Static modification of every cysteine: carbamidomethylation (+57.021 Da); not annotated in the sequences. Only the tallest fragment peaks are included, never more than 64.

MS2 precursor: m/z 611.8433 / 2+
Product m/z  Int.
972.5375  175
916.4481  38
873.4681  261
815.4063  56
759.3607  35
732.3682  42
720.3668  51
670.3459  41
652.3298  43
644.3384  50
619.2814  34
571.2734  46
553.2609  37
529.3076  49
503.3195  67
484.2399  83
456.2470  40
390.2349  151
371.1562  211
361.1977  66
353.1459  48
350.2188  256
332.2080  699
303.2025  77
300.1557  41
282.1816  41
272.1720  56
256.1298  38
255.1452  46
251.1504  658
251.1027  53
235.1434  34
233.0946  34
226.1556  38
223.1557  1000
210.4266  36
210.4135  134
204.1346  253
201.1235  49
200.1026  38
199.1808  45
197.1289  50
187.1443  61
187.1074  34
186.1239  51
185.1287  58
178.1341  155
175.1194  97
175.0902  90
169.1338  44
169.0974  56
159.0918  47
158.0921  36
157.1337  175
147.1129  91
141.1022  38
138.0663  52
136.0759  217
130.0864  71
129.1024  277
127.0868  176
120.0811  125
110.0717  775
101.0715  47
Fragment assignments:
  110.0717 H immonium
  129.1024 y(1)-H2O
  130.0864 y(1)-NH3
  147.1129 y(1)
  169.1338 internal VP-CO
  186.1239 y(2)-H2O
  187.1074 y(2)-NH3
  197.1289 internal VP
  201.1235 internal IS
  204.1346 y(2)
  223.1557 a(2)
  251.1504 b(2)
  256.1298 internal PGT
  303.2025 y(3)
  332.2080 b(3)-H2O
  350.2188 b(3)
  371.1562 internal PGTD
  390.2349 y(4)
  484.2399 internal PGTDI
  503.3195 y(5)
  571.2734 internal PGTDIS
  720.3668 b(7)
  873.4681 y(9)
  972.5375 y(10)
Putative peptide: HIVPGTDISVGK (prob. 0.99)
Precursor mass error: +0.3 ppm | Explained intensity: 68% | Bond coverage: 7 of 11 | Cleavage: one end was not made by the enzyme | Residues the ladder does not order: H1-I2, P4-D7

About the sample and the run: The analysed material came from Macrostomum lignano. The sample: strain: DV1. The sample was digested using trypsin. Tandem mass spectra were obtained on Q Exactive by means of HCD fragmentation.